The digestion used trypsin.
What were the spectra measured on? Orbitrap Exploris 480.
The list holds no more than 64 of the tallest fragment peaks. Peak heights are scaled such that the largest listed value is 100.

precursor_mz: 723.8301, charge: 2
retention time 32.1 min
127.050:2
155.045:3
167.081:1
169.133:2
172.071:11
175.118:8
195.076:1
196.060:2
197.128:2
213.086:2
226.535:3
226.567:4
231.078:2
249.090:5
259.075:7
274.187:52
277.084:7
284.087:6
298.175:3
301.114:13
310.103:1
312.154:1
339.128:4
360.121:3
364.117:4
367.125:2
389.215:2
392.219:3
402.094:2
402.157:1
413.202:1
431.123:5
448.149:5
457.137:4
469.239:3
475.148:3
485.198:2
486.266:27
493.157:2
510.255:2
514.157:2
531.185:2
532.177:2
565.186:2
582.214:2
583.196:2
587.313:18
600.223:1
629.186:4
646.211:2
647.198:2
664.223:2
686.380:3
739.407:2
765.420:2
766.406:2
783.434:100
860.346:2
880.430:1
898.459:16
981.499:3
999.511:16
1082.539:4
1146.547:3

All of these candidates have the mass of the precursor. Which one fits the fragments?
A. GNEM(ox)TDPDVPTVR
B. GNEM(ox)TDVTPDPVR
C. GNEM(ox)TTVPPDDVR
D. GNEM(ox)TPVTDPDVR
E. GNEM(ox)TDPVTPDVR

E, i.e. GNEM(ox)TDPVTPDVR.

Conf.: near certain
Fragment ions: 175.118 = y1, 274.187 = y2, 389.215 = y3, 486.266 = y4, 587.313 = y5, 686.380 = y6, 783.434 = y7, 392.219 = y7^2, 898.459 = y8, 999.511 = y9, 1146.547 = y10, 172.071 = b2, 301.114 = b3, 448.149 = b4, 664.223 = b6, 860.346 = b8, 469.239 = y4-NH3, 765.420 = y7-H2O, 766.406 = y7-NH3, 981.499 = y9-H2O, 1082.539 = y10-CH4SO, 155.045 = b2-NH3, 284.087 = b3-NH3, 431.123 = b4-NH3, 485.198 = b5-CH4SO, 531.185 = b5-H2O, 600.223 = b6-CH4SO, 646.211 = b6-H2O, 647.198 = b6-NH3, 169.133 = internal PV-CO, 197.128 = internal PV, 213.086 = internal DP, 231.078 = internal M(ox)T-H2O, 249.090 = internal M(ox)T, 259.075 = internal EM(ox)-H2O, 277.084 = internal EM(ox), 298.175 = internal PVT, 312.154 = internal DPV, 364.117 = internal M(ox)TD, 413.202 = internal TDPV, 493.157 = internal EM(ox)TD, 510.255 = internal PVTPD